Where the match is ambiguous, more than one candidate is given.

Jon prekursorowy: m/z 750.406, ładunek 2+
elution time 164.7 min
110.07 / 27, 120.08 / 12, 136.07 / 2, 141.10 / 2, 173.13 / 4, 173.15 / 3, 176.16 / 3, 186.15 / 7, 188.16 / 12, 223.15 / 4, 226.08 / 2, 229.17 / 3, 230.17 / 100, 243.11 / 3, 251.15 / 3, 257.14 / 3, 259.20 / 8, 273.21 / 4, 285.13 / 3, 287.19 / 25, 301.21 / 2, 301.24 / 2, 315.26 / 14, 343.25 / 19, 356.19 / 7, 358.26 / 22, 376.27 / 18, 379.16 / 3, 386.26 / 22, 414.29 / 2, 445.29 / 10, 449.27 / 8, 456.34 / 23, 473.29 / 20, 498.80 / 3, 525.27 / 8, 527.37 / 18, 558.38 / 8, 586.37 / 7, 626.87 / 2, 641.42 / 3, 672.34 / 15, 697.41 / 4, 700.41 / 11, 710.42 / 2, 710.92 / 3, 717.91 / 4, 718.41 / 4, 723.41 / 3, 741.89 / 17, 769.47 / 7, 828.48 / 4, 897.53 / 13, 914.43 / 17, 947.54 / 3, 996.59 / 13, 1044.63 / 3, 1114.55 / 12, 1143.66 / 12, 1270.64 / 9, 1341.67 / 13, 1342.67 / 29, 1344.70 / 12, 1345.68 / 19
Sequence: [TMT6plex]-GVSINQFC[Methylthio]K[TMT6plex]
Assignment confidence: 99%
Monoisotopic mass: 1498.8042 Da
Share of listed intensity explained: 51%
Backbone bonds with an ion: 8 of 8
Precursor neutral mass: 1498.797 Da
Order not shown by the fragments: none
Matched peaks: 230.17 [whole tag], 287.19 [b1], 386.26 [b2], 358.26 [a2], 473.29 [b3], 376.27 [y1], 741.89 [parent-NH3++], 914.43 [y5], 672.34 [y3], 1114.55 [y7], 120.08 [Imm-F], 700.41 [b5], 445.29 [a3], 259.20 [a1], 525.27 [y2], 558.38 [a4], 586.37 [b4], 356.19 [int(INQ)], 828.48 [b6]

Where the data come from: Species listed for the study: Mus musculus and Rattus norvegicus. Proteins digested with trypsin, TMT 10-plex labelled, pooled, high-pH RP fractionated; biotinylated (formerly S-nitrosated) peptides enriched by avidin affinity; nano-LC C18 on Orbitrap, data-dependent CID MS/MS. The enzyme used for digestion was trypsin. Run on Q Exactive HF.